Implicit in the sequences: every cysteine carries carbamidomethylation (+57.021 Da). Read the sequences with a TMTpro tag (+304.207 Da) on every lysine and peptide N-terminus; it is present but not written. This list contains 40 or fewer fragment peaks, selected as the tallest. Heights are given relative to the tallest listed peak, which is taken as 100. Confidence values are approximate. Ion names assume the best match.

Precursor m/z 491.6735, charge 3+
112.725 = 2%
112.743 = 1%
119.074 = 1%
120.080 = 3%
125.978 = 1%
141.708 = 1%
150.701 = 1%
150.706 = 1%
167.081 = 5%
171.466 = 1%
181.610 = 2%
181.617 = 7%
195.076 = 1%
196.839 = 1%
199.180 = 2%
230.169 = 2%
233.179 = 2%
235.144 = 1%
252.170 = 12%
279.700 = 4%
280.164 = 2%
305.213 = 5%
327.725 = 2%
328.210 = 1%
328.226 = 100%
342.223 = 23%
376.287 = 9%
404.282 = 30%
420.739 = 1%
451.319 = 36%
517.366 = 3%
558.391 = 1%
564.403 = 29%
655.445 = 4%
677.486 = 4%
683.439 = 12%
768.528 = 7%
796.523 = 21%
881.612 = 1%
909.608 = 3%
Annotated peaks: [(451.319, "y1"), (404.282, "b1"), (564.403, "y2"), (796.523, "b5"), (683.439, "b4"), (376.287, "a1"), (768.528, "a5"), (167.081, "internal-S[-18.0106]P"), (305.213, "intact tag"), (655.445, "a4"), (677.486, "y3"), (517.366, "b2"), (909.608, "b6"), (280.164, "internal-LS[-18.0106]P"), (881.612, "a6"), (558.391, "a3")]
Candidate: VLS[-18.0106]PLIIK
Probability: 0.90
Also possible: none
Mods: dehydration on S3
Chemical formula: C59[13C]14H127N11[15N]4O15
Monoisotopic mass: 1471.9987 Da
Precursor mass error: -0.0 ppm
Backbone bonds with an ion: 6 of 7
Protein match: E3 ubiquitin-protein ligase RNF169 (RNF169, Q8NCN4)
Location: 401-408
Taxon: Homo sapiens
Precursor neutral mass: 1471.999 Da
Order not shown by the fragments: S3-P4

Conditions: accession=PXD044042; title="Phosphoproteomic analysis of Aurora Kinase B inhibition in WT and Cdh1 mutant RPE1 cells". The sample was taken from Homo sapiens. Sample details: strain: RPE1; material: cells; tmt mix: wild type and Cdh1 mutant, barasertib and untreated. Cleaved with trypsin. Tandem mass spectra were obtained on Orbitrap Eclipse by means of HCD fragmentation.